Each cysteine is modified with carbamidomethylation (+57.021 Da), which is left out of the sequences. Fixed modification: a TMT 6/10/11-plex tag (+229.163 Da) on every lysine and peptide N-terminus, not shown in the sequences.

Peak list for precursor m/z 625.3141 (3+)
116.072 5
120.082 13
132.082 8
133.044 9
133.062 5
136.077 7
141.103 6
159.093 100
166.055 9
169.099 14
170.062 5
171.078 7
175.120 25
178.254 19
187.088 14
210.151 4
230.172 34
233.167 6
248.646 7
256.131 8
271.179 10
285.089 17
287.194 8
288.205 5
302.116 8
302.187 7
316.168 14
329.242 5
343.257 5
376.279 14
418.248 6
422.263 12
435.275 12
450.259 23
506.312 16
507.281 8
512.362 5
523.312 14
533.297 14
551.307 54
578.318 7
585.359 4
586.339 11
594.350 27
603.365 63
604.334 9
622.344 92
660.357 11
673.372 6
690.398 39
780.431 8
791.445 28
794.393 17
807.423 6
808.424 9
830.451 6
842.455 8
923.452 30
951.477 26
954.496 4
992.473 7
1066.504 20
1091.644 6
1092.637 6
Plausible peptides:
  GYTAWDCTSPAFLR: 99%
Modified residues: only the fixed ones; Molecular formula: C82[13C]4H125N20[15N]O24S; Theoretical neutral mass: 1872.9032 Da; Error: +9.2 ppm; Matched intensity: 78%; Precursor neutral mass: 1872.920 Da; Order taken from the database: none
Fragment annotation: immonium F = 120.082, immonium C(cam) = 133.044, immonium Y = 136.077, internal PA-CO = 141.103, immonium W = 159.093, internal PA = 169.099, y1 = 175.120, intact tag = 230.172, internal SPA = 256.131, y2-NH3 = 271.179, b1 = 287.194, y2 = 288.205, internal WD = 302.116, y5++ = 302.187, internal PAF = 316.168, y3-NH3 = 418.248, a2 = 422.263, y3 = 435.275, b2 = 450.259, y4 = 506.312, a3 = 523.312, b3-H2O = 533.297, b3 = 551.307, y5-NH3 = 586.339, a4 = 594.350, y5 = 603.365, b4-H2O = 604.334, b4 = 622.344, y6-NH3 = 673.372, y6 = 690.398, a5 = 780.431, y7 = 791.445, b5 = 808.424, b6 = 923.452, y8 = 951.477, y9 = 1066.504

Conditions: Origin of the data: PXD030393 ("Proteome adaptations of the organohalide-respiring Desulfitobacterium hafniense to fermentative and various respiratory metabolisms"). Sampled organism(s): Desulfitobacterium hafniense DCB-2. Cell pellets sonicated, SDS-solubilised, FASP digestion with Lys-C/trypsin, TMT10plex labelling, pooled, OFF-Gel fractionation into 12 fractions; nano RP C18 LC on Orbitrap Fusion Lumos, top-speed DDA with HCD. Digestion: trypsin. Instrument: Orbitrap Fusion Lumos, HCD.